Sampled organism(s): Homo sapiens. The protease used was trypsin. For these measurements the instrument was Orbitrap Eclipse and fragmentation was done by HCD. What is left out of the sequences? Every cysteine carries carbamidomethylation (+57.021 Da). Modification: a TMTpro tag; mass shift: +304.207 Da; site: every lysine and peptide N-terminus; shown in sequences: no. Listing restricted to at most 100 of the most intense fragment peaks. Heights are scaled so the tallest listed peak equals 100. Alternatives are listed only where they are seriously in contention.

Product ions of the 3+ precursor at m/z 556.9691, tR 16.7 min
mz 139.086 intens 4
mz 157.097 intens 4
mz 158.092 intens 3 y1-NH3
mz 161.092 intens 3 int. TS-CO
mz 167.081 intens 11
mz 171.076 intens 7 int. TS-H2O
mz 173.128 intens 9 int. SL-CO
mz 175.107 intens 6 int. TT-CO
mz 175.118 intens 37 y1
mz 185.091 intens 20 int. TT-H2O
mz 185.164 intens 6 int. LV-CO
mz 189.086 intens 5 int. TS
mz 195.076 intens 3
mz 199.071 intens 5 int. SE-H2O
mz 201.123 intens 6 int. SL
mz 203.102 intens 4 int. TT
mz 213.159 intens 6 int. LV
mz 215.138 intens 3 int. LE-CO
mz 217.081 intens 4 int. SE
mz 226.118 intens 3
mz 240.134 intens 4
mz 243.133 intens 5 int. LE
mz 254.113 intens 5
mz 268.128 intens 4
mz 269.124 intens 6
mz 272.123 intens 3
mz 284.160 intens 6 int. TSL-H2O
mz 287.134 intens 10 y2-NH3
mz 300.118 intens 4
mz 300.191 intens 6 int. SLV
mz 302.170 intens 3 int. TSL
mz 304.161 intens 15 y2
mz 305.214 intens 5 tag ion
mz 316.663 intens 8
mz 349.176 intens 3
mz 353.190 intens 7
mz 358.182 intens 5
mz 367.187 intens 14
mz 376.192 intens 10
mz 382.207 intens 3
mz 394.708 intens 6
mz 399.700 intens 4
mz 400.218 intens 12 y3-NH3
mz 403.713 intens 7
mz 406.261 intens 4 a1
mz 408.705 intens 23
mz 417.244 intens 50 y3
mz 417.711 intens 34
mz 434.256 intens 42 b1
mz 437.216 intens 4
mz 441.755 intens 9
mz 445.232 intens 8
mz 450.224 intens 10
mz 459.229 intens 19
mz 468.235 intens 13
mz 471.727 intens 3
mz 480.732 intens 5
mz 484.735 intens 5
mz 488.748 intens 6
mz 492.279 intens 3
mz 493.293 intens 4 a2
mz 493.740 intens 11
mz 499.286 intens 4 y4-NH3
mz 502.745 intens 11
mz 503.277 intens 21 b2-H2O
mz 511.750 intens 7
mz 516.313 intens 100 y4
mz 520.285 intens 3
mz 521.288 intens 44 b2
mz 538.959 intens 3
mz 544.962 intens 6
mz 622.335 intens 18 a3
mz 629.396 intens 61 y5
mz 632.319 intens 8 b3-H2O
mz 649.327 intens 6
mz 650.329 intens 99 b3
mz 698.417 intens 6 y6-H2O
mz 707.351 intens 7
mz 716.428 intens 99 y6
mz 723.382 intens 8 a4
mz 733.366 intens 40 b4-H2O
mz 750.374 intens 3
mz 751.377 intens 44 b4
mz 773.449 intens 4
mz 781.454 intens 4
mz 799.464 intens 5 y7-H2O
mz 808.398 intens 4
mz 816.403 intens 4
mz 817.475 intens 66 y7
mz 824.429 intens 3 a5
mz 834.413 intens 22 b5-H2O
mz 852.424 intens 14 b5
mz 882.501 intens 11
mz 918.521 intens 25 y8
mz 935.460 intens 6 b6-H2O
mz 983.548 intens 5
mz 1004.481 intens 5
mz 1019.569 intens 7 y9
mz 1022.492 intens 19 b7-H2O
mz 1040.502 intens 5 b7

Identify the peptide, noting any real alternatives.
ESETTTSLVLER (prob. 0.99)

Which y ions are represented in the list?
y1, y2, y3, y4, y5, y6, y7, y8 and y9.